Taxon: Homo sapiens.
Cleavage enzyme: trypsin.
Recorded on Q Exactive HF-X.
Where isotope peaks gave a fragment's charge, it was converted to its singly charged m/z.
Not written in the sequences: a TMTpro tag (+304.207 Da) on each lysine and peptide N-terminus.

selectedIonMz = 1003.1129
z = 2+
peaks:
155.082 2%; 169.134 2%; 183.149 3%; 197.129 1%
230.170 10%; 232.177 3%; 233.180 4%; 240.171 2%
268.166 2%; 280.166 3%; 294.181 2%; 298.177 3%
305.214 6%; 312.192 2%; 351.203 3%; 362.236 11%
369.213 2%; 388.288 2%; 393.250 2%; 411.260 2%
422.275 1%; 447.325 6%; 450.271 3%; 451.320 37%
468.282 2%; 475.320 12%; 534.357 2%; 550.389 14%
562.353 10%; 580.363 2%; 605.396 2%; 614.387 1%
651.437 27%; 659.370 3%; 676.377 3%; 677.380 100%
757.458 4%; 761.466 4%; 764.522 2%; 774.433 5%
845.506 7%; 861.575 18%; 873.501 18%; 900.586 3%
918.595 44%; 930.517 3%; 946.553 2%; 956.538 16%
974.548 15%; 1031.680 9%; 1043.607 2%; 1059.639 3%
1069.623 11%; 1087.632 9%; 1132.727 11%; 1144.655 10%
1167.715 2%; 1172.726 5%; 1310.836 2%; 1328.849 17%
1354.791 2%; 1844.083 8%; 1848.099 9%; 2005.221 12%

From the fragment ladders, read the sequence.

Precursor m/z 1003.1129 at 2+ works out to 2004.211 Da neutral mass.

From the C-terminus, the y series, with water plus one proton (19.018) as its origin:
y1 451.320: +432.302 = K(+304.21)
y2 550.389: +99.069 = V
y3 651.437: +101.048 = T
y4 764.522: +113.085 = L/I
y5 861.575: +97.053 = P
y6 918.595: +57.020 = G
y7 1031.680: +113.085 = L/I
y8 1132.727: +101.047 = T
y10 1328.849: +196.122 = a mass that would fit P + V
Gap from the last y ion to MH+: 676.37 = perhaps W + W, after taking off the terminal +304.21

b fragments, read from the N-terminus, starting with one proton (1.007):
b1 362.236: +361.229 = G with the terminal +304.21
b2 475.320: +113.084 = L/I
b3 562.353: +87.033 = S
b4 677.380: +115.027 = D
b5 774.433: +97.053 = P
b6 873.501: +99.068 = V
b7 974.548: +101.047 = T
b8 1087.632: +113.084 = L/I
b9 1144.655: +57.023 = G
b11 1354.791: +210.136 = a mass that would fit L/I + P
From the final b ion to the whole peptide (MH+ minus water): 632.42 = unidentified residues

The assignment is GLSDPVTIGPITVK, and calculation gives its mass as 2004.212 Da. These steps cannot tell L from I.

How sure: confident, 99%
Ions assigned:
451.320,y1
550.389,y2
651.437,y3
764.522,y4
861.575,y5
918.595,y6
1031.680,y7
1132.727,y8
1328.849,y10
362.236,b1
475.320,b2
562.353,b3
677.380,b4
774.433,b5
873.501,b6
974.548,b7
1087.632,b8
1144.655,b9
1354.791,b11
900.586,y6-H2O
1310.836,y10-H2O
659.370,b4-H2O
956.538,b7-H2O
1069.623,b8-H2O
447.325,a2
534.357,a3
845.506,a6
946.553,a7
1059.639,a8
2005.221,p
155.082,internal GP
169.134,internal PV-CO
197.129,internal PV
268.166,internal IGP
280.166,internal PVT-H2O
294.181,internal PIT-H2O
298.177,internal PVT
312.192,internal PIT
369.213,internal TIGP
411.260,internal PVTI
468.282,internal PVTIG
305.214,cleaved tag